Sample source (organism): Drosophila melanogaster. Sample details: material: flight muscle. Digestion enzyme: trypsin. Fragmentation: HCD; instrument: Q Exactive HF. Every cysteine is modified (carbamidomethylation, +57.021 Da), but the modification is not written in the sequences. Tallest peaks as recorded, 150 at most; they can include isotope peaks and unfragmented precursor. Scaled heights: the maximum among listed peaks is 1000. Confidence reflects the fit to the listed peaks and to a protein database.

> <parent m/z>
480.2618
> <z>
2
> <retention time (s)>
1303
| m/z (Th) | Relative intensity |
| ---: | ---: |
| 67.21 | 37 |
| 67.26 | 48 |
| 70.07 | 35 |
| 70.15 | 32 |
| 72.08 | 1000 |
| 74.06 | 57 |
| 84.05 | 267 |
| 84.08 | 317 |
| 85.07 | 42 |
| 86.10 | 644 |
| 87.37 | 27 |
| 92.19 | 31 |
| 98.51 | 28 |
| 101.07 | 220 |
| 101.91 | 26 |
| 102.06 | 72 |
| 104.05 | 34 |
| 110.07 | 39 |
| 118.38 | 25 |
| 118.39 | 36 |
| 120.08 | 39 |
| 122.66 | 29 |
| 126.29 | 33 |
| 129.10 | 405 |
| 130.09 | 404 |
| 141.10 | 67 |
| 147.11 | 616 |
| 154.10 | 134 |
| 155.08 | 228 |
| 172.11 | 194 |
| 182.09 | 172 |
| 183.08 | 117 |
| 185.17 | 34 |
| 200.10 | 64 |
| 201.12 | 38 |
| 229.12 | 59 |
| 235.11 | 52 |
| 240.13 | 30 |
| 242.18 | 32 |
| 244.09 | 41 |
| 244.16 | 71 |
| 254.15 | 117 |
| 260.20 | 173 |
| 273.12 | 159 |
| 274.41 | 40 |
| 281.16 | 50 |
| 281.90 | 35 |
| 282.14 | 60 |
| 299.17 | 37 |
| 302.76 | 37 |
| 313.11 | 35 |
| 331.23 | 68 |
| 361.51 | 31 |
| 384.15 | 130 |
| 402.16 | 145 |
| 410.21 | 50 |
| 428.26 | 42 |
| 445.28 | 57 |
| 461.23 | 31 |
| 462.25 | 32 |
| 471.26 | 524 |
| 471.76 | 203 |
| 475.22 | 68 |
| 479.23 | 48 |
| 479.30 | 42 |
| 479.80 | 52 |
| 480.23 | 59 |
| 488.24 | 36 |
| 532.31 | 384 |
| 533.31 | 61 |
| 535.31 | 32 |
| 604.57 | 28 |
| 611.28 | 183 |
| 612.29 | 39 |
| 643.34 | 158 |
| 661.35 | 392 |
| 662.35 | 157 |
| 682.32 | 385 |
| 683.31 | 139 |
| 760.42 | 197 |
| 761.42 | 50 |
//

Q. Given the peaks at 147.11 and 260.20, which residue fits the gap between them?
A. Subtraction gives 113.09, which matches the residue mass of leucine or isoleucine (L/I) (113.08).

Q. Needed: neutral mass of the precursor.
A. Using (m/z − 1.00728) × 2, the mass is 958.509 Da.

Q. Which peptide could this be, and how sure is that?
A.
1. QAVESNAIK (prob. 0.99)

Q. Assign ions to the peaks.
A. [(147.11, "y1+"), (260.20, "y2+"), (331.23, "y3+"), (445.28, "y4+"), (532.31, "y5+"), (661.35, "y6+"), (760.42, "y7+"), (200.10, "b2+"), (299.17, "b3+"), (129.10, "y1-H2O+"), (130.09, "y1-NH3+"), (242.18, "y2-H2O+"), (643.34, "y6-H2O+"), (182.09, "b2-H2O+"), (183.08, "b2-NH3+"), (281.16, "b3-H2O+"), (282.14, "b3-NH3+"), (410.21, "b4-H2O+"), (611.28, "b6-H2O+"), (682.32, "b7-H2O+"), (101.07, "a1+"), (172.11, "a2+"), (471.26, "precursor-H2O++"), (201.12, "int VE-CO"), (229.12, "int VE"), (273.12, "int SNA"), (402.16, "int ESNA"), (72.08, "Imm-V"), (84.05, "Imm-E-H2O"), (84.08, "Imm-K-NH3"), (86.10, "Imm-L/I"), (102.06, "Imm-E"), (471.76, "precursor-H2O++ M+1"), (533.31, "y5+ M+1"), (612.29, "b6-H2O+ M+1"), (662.35, "y6+ M+1"), (761.42, "y7+ M+1")]